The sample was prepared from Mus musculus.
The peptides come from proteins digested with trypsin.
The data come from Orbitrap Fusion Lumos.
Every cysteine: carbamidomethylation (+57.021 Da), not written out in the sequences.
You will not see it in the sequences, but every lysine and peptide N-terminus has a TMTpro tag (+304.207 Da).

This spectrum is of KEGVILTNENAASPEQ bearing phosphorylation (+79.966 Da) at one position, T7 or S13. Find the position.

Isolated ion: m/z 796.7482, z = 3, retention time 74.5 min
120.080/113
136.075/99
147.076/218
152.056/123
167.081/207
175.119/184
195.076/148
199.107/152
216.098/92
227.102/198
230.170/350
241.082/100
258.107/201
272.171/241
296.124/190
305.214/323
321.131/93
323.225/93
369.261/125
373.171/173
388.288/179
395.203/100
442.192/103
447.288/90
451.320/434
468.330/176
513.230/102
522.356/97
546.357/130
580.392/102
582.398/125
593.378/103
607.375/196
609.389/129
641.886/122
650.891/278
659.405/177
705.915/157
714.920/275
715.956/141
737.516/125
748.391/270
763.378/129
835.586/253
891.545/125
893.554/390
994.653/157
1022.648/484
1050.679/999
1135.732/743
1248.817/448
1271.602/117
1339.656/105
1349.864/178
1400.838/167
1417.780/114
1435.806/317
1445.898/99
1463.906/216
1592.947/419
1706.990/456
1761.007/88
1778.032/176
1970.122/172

It sits on S13: KEGVILTNENAAS[Phospho]PEQ. On the basis of b8 at 1463.906, b9 at 1592.947 and b10 at 1706.990, the site that fits is S13, not T7.

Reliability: 99%
Peaks accounted for: 147.08 y1; 258.11 y2-H2O; 305.21 whole tag; 369.26 b1++; 373.17 y3; 442.19 y4-H3PO4; 513.23 y5-H3PO4; 737.52 b1; 994.65 a4; 1022.65 b4; 1135.73 b5; 1248.82 b6; 1349.86 b7; 1445.90 b8-H2O; 1463.91 b8; 1592.95 b9; 1706.99 b10; 1761.01 b11-NH3; 1778.03 b11